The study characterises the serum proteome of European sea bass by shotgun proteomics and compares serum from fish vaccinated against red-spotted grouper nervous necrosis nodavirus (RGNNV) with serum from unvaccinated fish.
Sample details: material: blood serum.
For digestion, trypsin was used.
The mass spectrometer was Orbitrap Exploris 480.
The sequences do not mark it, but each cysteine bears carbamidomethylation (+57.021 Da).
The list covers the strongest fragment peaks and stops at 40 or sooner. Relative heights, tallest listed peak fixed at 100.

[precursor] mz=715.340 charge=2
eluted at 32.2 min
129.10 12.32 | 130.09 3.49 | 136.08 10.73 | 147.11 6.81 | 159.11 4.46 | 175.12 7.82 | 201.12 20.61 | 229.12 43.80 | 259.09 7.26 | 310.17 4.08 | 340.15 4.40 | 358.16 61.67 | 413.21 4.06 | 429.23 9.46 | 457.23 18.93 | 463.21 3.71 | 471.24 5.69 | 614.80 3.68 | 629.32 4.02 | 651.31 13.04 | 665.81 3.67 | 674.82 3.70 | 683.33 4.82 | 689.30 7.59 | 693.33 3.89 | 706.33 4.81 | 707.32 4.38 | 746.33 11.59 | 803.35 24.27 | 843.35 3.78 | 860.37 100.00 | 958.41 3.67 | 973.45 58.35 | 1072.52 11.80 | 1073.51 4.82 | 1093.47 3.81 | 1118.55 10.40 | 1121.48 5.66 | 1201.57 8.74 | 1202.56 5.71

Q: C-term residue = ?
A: Arginine, i.e. R.

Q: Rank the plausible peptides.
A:
* VEEVIGGGPECQR, probability 0.99

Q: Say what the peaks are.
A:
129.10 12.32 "unassigned" | 130.09 3.49 "unassigned" | 136.08 10.73 "unassigned" | 147.11 6.81 "unassigned" | 159.11 4.46 "unassigned" | 175.12 7.82 "y1" | 201.12 20.61 "a2" | 229.12 43.80 "b2" | 259.09 7.26 "internal-EE" | 310.17 4.08 "unassigned" | 340.15 4.40 "b3-H2O" | 358.16 61.67 "b3" | 413.21 4.06 "unassigned" | 429.23 9.46 "a4" | 457.23 18.93 "b4" | 463.21 3.71 "y3" | 471.24 5.69 "internal-EEVI" | 614.80 3.68 "unassigned" | 629.32 4.02 "unassigned" | 651.31 13.04 "unassigned" | 665.81 3.67 "unassigned" | 674.82 3.70 "unassigned" | 683.33 4.82 "unassigned" | 689.30 7.59 "y5" | 693.33 3.89 "unassigned" | 706.33 4.81 "p-H2O++" | 707.32 4.38 "unassigned" | 746.33 11.59 "y6" | 803.35 24.27 "y7" | 843.35 3.78 "y8-NH3" | 860.37 100.00 "y8" | 958.41 3.67 "unassigned" | 973.45 58.35 "y9" | 1072.52 11.80 "y10" | 1073.51 4.82 "unassigned" | 1093.47 3.81 "unassigned" | 1118.55 10.40 "unassigned" | 1121.48 5.66 "unassigned" | 1201.57 8.74 "y11" | 1202.56 5.71 "unassigned"

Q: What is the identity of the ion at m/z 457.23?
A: m/z: 457.23 | Ion: b4 | Description: the first 4 residues (VEEV), charge 1+

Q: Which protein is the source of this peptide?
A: Fibrinogen C-terminal domain-containing protein (fga, A0A8C4DM08), residues 358 to 370.